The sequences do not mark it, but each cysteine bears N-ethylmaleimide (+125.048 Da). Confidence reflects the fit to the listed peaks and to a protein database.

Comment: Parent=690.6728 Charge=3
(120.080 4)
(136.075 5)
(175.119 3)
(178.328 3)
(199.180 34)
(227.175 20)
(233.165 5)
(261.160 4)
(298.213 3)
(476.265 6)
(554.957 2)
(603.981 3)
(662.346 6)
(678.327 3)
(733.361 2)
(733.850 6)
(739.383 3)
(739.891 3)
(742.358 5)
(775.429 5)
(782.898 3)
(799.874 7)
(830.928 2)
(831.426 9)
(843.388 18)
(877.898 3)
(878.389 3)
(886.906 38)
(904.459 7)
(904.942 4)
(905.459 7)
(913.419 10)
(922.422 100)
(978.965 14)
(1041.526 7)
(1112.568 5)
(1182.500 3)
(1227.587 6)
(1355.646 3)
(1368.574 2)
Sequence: LLASSDQQDAHELWGMIR
Estimated probability: 99%
Modifications: none
Chemical formula: C89H140N26O29S
Calculated monoisotopic mass: 2069.0000 Da
Error: -1.7 ppm
Observed mass: 2068.997 Da
Residues the ladder does not order: H11-E12, G15-I17
Assignments: 175.119 -> y1, 476.265 -> y4, 662.346 -> y5, 775.429 -> y6, 1041.526 -> y8, 1112.568 -> y9, 1227.587 -> y10, 1355.646 -> y11, 678.327 -> y11^2+, 742.358 -> y12^2+, 799.874 -> y13^2+, 843.388 -> y14^2+, 886.906 -> y15^2+, 922.422 -> y16^2+, 978.965 -> y17^2+, 227.175 -> b2, 298.213 -> b3, 733.361 -> y12-18^2+, 733.850 -> y12-17^2+, 877.898 -> y15-18^2+, 878.389 -> y15-17^2+, 913.419 -> y16-18^2+, 199.180 -> a2

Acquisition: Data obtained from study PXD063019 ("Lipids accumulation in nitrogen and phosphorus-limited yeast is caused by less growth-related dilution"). Species in the dataset: Yarrowia lipolytica and Rhodotorula toruloides. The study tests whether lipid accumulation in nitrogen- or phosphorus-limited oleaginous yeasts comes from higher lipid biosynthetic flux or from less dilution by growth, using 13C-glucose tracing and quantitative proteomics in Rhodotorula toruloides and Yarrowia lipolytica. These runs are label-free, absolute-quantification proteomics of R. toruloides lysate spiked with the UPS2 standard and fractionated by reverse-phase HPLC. Conditions of this sample: strain: IFO0880; material: cells; method: label-free data-dependent acquisition, Orbitrap Fusion Lumos. The sample was digested using trypsin. Fragment ions were generated by HCD.